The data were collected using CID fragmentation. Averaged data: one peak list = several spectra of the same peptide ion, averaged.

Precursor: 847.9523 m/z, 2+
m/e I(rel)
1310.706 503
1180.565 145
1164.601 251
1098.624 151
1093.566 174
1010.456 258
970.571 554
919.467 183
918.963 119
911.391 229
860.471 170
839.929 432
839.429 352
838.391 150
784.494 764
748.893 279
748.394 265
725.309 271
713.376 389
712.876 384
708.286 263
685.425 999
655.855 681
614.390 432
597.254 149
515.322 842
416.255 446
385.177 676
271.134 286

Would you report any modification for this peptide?
No, none to report.

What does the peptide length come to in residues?
A total of 15 residues.

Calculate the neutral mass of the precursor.
It is 1693.890 Da, since (m/z − 1.00728) × 2 gives that value.

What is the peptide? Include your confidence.
AQANPDQWVAVVQLR
Conf.: secure

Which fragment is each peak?
y(3) at 416.255; y(4) at 515.322; y(5) at 614.390; y(6) at 685.425; y(7) at 784.494; y(8) at 970.571; y(9) at 1098.624; y(11) at 1310.706; y(11) 2+ at 655.855; y(12) 2+ at 712.876; y(13) 2+ at 748.394; b(3) at 271.134; b(4) at 385.177; b(6) at 597.254; b(7) at 725.309; b(8) at 911.391; b(9) at 1010.456; b(11) at 1180.565; b(7)-NH3 at 708.286; precursor-NH3 2+ at 839.429; y(12) 2+ isotope at 713.376; y(13) 2+ isotope at 748.893; precursor-NH3 2+ isotope at 839.929

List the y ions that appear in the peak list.
y3, y4, y5, y6, y7, y8, y9, y11, y12 and y13.

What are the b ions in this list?
b3, b4, b6, b7, b8, b9 and b11.

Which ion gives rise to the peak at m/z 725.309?
m/z 725.309 corresponds to b(7), i.e. the first 7 residues (AQANPDQ), charge 1+.